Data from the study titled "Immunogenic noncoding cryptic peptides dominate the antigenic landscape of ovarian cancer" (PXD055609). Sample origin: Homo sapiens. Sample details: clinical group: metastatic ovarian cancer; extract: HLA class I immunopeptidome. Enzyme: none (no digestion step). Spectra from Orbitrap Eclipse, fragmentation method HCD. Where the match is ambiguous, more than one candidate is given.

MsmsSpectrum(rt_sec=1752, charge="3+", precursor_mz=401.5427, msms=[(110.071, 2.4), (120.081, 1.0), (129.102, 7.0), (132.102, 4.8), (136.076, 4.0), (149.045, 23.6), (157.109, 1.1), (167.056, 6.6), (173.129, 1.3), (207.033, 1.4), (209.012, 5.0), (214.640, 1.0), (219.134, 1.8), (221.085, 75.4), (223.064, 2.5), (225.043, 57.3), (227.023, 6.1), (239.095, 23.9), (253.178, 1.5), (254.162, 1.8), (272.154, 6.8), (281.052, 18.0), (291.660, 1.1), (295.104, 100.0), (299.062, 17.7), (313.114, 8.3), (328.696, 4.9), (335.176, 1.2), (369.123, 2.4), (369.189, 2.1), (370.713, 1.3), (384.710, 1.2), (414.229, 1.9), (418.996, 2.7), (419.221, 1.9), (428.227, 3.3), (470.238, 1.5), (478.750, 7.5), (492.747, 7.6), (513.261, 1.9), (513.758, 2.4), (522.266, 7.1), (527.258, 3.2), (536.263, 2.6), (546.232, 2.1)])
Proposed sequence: RPDGRSVSESL (confidence 90%)
Molecular formula: C48H83N17O19
Error: +1.0 ppm
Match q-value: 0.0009
From protein: Nipped-B-like protein (NIPBL, Q6KC79)
Organism: Homo sapiens
Neutral mass: 1201.606 Da
Residues the ladder does not order: R1-P2, G4-R5
Matched peaks:
ion	m/z
y1	132.102
y2	219.134
b2	254.162
b3	369.189
b5++	291.660
b6++	335.176
b7++	384.710
b8++	428.227
b9++	492.747
b10++	536.263
b8-H2O++	419.221
b10-H2O++	527.258